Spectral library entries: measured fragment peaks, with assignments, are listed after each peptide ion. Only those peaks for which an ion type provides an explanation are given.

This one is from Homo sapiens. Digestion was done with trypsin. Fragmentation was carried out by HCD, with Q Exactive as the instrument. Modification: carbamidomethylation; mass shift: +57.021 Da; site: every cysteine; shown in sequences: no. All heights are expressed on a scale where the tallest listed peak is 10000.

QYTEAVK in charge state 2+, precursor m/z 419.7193
-----
> mass=101.0711, height=1546 = a1
> mass=102.0551, height=1362 = imm(E)
> mass=129.1021, height=7727 = y1-H2O
> mass=130.0861, height=5477 = y1-NH3
> mass=136.0755, height=4356 = imm(Y)
> mass=147.1125, height=10000 = y1
> mass=246.1800, height=1066 = y2
> mass=274.1170, height=1171 = b2-H2O
> mass=292.1317, height=5366 = b2
> mass=302.1321, height=1193 = internal TEA
> mass=317.2181, height=1889 = y3
> mass=410.7182, height=2764 = p-H2O^2
> mass=446.2577, height=1016 = y4
> mass=504.2091, height=888 = b4-H2O
> mass=547.3104, height=2442 = y5
> mass=575.2446, height=1851 = b5-H2O
-----
How sure: very strong

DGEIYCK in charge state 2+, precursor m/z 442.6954
-----
> mass=102.0554, height=864 = imm(E)
> mass=129.1024, height=10000 = y1-H2O
> mass=130.0866, height=668 = y1-NH3
> mass=133.0432, height=339 = imm(C(cam))
> mass=136.0757, height=709 = imm(Y)
> mass=145.0611, height=540 = a2
> mass=147.1128, height=1372 = y1
> mass=173.0561, height=832 = b2
> mass=302.0984, height=781 = b3
> mass=307.1432, height=1511 = y2
> mass=470.2064, height=1133 = y3
> mass=583.2914, height=792 = y4
-----
How sure: strong
Close rivals: DGELYCK (very weak)

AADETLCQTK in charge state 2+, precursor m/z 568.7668
-----
> mass=101.0708, height=1475 = imm(Q)
> mass=102.0552, height=1453 = imm(E)
> mass=115.0866, height=10000 = a2
> mass=129.1021, height=5830 = y1-H2O
> mass=130.0855, height=1913 = y1-NH3
> mass=133.0427, height=958 = imm(C(cam))
> mass=143.0815, height=9434 = b2
> mass=147.1124, height=3887 = y1
> mass=230.1139, height=908 = a3
> mass=248.1592, height=2664 = y2
> mass=258.1081, height=4153 = b3
> mass=316.1120, height=1180 = internal ADE
> mass=359.1934, height=994 = y3-NH3
> mass=376.2193, height=1422 = y3
> mass=536.2485, height=4932 = y4
> mass=649.3289, height=3201 = y5
> mass=750.3816, height=4192 = y6
> mass=861.4104, height=1113 = y7-H2O
> mass=879.4229, height=2412 = y7
> mass=976.4302, height=927 = y8-H2O
> mass=994.4575, height=3762 = y8
-----
How sure: very strong